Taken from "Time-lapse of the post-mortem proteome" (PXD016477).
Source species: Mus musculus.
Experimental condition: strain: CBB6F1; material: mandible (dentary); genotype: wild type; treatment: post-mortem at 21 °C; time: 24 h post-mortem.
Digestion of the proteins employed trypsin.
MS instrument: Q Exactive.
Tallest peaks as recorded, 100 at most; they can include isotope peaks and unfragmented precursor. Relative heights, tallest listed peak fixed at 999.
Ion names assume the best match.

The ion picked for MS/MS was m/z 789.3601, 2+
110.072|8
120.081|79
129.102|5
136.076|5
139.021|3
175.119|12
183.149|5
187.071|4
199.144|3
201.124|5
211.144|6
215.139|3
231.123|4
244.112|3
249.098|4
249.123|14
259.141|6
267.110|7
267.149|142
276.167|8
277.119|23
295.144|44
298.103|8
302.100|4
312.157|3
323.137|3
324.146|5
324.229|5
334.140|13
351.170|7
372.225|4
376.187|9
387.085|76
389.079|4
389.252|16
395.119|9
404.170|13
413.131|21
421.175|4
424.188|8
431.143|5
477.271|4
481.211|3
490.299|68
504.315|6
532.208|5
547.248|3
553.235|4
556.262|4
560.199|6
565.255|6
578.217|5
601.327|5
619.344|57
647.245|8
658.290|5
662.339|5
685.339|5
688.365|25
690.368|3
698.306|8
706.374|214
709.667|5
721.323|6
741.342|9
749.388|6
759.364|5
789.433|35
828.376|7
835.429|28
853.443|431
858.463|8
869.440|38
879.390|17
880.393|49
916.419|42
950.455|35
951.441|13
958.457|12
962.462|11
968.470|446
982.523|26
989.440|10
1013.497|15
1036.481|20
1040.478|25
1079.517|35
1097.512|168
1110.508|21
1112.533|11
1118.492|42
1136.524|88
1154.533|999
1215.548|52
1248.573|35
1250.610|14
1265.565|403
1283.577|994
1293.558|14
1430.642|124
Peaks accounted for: 1154.53 = y10 | 1283.58 = y11 | 968.47 = y8 | 853.44 = y7 | 1265.57 = y11-H2O | 706.37 = y6 | 1097.51 = y9 | 267.15 = a2 | 1430.64 = y12 | 1136.52 = y10-H2O | 120.08 = imm(F) | 490.30 = y4 | 619.34 = y5 | 295.14 = b2 | 950.46 = y8-H2O | 835.43 = y7-H2O | 688.37 = y6-H2O | 277.12 = int(FE) | 389.25 = y3 | 249.12 = int(FE-CO) | 334.14 = int(FEG) | 951.44 = y8-NH3 | 175.12 = y1 | 424.19 = b3 | 276.17 = y2 | 259.14 = y2-NH3 | 431.14 = int(EGED) | 601.33 = y5-H2O | 372.23 = y3-NH3 | 187.07 = int(EG) | 302.10 = int(GED) | 215.14 = int(TL) | 481.21 = b4
Candidates, best first: {"FFEGEDFSETLTR": 0.99}
Mods: none | Formula: C71H100N16O25 | Calculated mass: 1576.7046 Da | Precursor mass error: +0.7 ppm | Explained intensity: 84% | Cleavages seen: 12 of 12 | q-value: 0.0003 | Source protein: Endoplasmic reticulum chaperone BiP (Hspa5, P20029) | Residues: 313-325 | Neutral mass: 1576.706 Da